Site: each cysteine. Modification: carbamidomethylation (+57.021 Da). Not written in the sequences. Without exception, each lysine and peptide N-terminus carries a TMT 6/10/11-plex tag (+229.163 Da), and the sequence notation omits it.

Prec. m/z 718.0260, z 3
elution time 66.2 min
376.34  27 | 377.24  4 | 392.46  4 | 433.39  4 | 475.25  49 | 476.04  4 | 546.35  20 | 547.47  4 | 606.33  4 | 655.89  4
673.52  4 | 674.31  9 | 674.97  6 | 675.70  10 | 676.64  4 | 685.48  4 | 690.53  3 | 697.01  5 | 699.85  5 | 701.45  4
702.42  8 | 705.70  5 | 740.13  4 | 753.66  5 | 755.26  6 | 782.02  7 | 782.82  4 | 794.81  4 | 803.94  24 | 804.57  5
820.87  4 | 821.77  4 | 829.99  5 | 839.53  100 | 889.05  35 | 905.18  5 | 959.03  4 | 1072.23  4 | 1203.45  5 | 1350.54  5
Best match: EQFCDYMFQQAVK (99%)
Mods: only the fixed ones
Calculated mass: 2151.0535 Da
Matched intensity: 72%
Bond coverage: 6 of 12
Protein match: Protein pelota homolog (Pelo, Q80X73)
Position in protein: 215-227
Organism: Mus musculus
Order not fixed by the main ion series: E1-M7
Assigned peaks:
839.53,b11^2
475.25,y2 or y6^2
889.05,b12^2
376.34,y1
803.94,b10^2
546.35,y3
675.70,b8^2
674.31,y4
1203.45,b7
1350.54,b8
547.47,y3+i
794.81,b10-H2O^2
377.24,y1+i
606.33,a3

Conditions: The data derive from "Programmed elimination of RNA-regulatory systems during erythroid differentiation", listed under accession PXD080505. Species in the dataset: Homo sapiens and Mus musculus. Protein cleavage by trypsin. For these spectra the fragmentation method was CID. MS2 resolution: low (0.5 m/z tolerance).